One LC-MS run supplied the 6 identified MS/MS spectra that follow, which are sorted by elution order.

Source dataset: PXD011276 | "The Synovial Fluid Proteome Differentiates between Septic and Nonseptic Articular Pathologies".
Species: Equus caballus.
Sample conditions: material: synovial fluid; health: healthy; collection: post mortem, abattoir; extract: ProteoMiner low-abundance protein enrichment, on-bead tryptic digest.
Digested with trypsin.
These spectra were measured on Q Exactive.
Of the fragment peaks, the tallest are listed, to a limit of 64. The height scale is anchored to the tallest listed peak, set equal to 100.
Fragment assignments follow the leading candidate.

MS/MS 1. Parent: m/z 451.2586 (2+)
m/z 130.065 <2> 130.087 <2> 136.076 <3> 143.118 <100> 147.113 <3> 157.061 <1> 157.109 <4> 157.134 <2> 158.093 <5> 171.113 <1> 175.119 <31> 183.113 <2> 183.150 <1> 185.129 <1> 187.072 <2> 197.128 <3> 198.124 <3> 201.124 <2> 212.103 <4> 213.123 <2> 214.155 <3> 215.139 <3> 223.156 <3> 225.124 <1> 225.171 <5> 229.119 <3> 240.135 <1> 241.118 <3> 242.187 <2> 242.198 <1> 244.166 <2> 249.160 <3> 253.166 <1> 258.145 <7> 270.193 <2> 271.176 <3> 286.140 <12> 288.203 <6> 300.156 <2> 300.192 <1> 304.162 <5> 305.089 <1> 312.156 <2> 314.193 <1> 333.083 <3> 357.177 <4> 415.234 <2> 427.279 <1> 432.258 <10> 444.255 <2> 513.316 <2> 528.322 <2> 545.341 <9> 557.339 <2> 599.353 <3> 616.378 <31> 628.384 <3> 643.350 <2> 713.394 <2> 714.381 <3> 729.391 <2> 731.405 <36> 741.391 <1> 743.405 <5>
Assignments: 175.119 = y1 +R | 304.162 = y2 +E | 432.258 = y3 +K | 545.341 = y4 +L | 616.378 = y5 +A | 731.405 = y6 +D | 171.113 = b1 +[Carbamidomethyl]-L | 286.140 = b2 +D | 357.177 = b3 +A | 157.109 = y1-18 | 158.093 = y1-17 | 415.234 = y3-17 | 599.353 = y5-17 | 713.394 = y6-18 | 714.381 = y6-17 | 143.118 = a1 | 258.145 = a2 | 157.134 = AL-28 internal | 185.129 = AL internal | 187.072 = DA internal | 242.187 = LK internal | 300.156 = DAL internal
Possible peptides: {"[Carbamidomethyl]-LDALKER": "85%", "something unlisted": "15%"}
Backbone bonds with an ion: 6 of 6
Protein match: Albumin (ALB, P35747)
Residues: 205-211
Protein's organism: Equus caballus
Residues the ladder does not order: none

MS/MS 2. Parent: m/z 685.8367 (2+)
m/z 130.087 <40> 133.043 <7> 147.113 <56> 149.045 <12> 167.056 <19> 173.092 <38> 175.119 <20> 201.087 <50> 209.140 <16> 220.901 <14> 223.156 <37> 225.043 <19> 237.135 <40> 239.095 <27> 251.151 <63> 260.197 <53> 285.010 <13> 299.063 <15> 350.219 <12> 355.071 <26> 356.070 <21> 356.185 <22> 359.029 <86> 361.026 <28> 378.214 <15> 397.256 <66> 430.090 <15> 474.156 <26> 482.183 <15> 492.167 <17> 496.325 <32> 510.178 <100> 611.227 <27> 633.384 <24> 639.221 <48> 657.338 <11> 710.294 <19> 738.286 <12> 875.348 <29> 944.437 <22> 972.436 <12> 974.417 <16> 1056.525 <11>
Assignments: 147.113 = y1 +K | 260.197 = y2 +L | 397.256 = y3 +H | 496.325 = y4 +V | 633.384 = y5 +H | 201.087 = b2 +AE | 510.178 = b5 +IGD[Cation:Al] | 639.221 = b6 +E | 738.286 = b7 +V | 875.348 = b8 +H | 974.417 = b9 +V | 130.087 = y1-17 | 492.167 = b5-18 | 173.092 = a2 | 482.183 = a5 | 611.227 = a6 | 710.294 = a7 | 209.140 = VH-28 internal | 223.156 = HL-28 internal | 237.135 = VH internal | 251.151 = HL internal | 350.219 = VHL internal
Possible peptides: {"AEIGDEVHVHLK with an aluminium ion in place of three protons (+23.958 Da); the site is not settled": "90%"}
Protein match: Ceruloplasmin (CP, F6PQ46)
Residues: 98-109
Protein's organism: Equus caballus

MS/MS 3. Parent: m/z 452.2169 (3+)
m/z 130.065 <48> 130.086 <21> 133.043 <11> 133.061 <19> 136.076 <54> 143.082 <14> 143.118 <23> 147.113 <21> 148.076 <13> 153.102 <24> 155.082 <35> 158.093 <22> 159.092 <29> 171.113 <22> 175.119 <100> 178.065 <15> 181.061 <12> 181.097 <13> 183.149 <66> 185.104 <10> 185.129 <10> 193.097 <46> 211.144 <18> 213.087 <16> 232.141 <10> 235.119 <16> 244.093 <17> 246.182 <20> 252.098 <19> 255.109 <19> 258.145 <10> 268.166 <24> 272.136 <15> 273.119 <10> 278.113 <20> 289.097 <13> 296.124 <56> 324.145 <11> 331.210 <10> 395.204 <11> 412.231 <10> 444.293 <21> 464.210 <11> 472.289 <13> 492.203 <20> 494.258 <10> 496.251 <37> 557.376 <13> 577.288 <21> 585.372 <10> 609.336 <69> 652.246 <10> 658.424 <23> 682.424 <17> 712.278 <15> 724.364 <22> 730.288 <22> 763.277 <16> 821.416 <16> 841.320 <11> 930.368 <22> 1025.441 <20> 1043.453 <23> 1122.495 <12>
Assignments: 175.119 = y1 +R | 577.288 = y4 +MRD | 730.288 = y5 +E[Cation:Al] | 930.368 = y7 +AE | 1043.453 = y8 +L | 158.093 = y1-17 | 272.136 = y2-18 | 273.119 = y2-17 | 712.278 = y5-18 | 841.320 = y6-18 | 1025.441 = y8-18 | 1122.495 = y9-18
Possible peptides: {"LTPLAEEMRDR with an aluminium ion in place of three protons (+23.958 Da) (unlocalised)": "90%"}
Protein match: Apolipoprotein A-I (APOA1, A0A9L0RR06)
Residues: 149-159
Protein's organism: Equus caballus

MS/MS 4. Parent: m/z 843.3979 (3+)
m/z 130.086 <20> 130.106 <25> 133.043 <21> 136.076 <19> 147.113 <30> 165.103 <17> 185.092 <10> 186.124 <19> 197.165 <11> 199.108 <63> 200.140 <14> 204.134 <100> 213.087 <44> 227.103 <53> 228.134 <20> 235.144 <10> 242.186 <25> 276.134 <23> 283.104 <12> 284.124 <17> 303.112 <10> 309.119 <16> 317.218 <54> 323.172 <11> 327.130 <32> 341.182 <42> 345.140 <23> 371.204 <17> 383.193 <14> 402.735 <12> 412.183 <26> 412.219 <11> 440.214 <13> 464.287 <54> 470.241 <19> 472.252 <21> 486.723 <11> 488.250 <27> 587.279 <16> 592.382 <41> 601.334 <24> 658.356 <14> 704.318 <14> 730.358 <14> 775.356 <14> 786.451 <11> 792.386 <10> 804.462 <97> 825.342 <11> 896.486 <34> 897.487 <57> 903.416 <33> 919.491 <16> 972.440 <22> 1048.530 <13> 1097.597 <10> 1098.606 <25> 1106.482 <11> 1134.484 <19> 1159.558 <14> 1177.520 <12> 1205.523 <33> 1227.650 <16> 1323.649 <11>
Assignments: 147.113 = y1 +K | 204.134 = y2 +G | 317.218 = y3 +L | 464.287 = y4 +F | 592.382 = y5 +K | 804.462 = y7 +PD | 402.735 = y7(2+) | 919.491 = y8 +D | 1048.530 = y9 +E | 1323.649 = y11 +FQ | 242.186 = b2 +LK | 704.318 = b6 | 775.356 = b7 +A | 903.416 = b8 +Q | 1134.484 = b10 +C[Carbamidomethyl]A | 1205.523 = b11 +A | 1106.482 = b19(2+) | 130.086 = y1-17 | 186.124 = y2-18 | 786.451 = y7-18 | 1159.558 = y10-17 | 1177.520 = a11 | 284.124 = PDA internal | 303.112 = C[Carbamidomethyl]AA internal | 341.182 = PDK internal | 412.183 = PDAQ internal | 488.250 = PDKF internal | 601.334 = PDKFL internal | 658.356 = PDKFLG internal | 133.043 = imm(C(cam))
Possible peptides: {"LKPEPDAQC[Carbamidomethyl]AAFQEDPDKFLGK with an aluminium ion in place of three protons (+23.958 Da); the site is not settled": "90%"}

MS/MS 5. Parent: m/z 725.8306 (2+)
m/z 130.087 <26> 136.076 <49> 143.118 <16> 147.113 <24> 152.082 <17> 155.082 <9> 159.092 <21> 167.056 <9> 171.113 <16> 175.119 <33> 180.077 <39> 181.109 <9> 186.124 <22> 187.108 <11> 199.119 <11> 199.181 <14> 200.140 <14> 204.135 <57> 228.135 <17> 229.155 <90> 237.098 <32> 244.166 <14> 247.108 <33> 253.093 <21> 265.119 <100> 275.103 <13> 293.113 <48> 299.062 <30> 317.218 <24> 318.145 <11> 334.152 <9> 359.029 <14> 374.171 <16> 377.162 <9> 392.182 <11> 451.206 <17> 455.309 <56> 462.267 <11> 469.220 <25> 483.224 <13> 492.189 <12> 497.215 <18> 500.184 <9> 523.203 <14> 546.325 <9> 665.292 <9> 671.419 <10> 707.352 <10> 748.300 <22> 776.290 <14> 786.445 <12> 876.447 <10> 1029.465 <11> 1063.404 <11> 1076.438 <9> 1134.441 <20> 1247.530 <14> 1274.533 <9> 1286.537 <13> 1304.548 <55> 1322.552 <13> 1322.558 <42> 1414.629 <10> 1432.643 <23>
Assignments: 147.113 = y1 +K | 204.135 = y2 +G | 317.218 = y3 +L | 546.325 = y6 +ASA | 293.113 = b2 +EY | 392.182 = b3 +V | 1063.404 = b9 | 1134.441 = b10 +A | 1247.530 = b11 +L | 1304.548 = b12 +G | 130.087 = y1-17 | 186.124 = y2-18 | 187.108 = y2-17 | 275.103 = b2-18 | 374.171 = b3-18 | 1286.537 = b12-18 | 265.119 = a2 | 136.076 = imm(Y)
Possible peptides: {"EYVAQFEASALGK + a calcium ion in place of two protons (+37.947 Da) (site open)": "90%"}
Protein match: Apolipoprotein A-I (APOA1, A0A9L0RR06)
Residues: 51-63
Protein's organism: Equus caballus

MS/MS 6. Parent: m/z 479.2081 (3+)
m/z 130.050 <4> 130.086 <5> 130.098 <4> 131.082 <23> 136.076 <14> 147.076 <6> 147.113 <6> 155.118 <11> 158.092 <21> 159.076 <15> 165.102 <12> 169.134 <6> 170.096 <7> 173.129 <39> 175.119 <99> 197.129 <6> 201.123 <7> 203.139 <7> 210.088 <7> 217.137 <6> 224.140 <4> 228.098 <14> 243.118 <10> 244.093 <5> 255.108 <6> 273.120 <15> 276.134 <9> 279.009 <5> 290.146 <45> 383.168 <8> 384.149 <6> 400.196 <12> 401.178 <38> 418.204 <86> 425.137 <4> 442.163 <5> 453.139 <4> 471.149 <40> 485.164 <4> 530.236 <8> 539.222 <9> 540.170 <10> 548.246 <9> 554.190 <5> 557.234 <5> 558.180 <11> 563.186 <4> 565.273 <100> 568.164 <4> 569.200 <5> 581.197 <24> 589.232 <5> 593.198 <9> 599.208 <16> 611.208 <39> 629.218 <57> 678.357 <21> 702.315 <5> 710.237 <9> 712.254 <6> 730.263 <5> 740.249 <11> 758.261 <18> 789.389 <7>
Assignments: 175.119 = y1 +R | 290.146 = y2 +D | 418.204 = y3 +Q | 565.273 = y4 +F | 678.357 = y5 +L | 539.222 = y8(2+) +MD[Cation:Al]E | 159.076 = b2 +AS | 629.218 = b6 | 758.261 = b7 +E | 158.092 = y1-17 | 273.120 = y2-17 | 400.196 = y3-18 | 401.178 = y3-17 | 548.246 = y4-17 | 789.389 = y6-18 | 228.098 = b3-18 | 611.208 = b6-18 | 740.249 = b7-18 | 131.082 = a2 | 730.263 = a7 | 173.129 = SI-28 internal | 201.123 = SI internal | 244.093 = QD internal | 276.134 = FQ internal | 471.149 = SIMD[Cation:Al] internal
Possible peptides: {"ASSIMDELFQDR + an aluminium ion in place of three protons (+23.958 Da) (site open)": "90%"}
Protein match: Clusterin (CLU, Q29482)
Residues: 182-193
Protein's organism: Equus caballus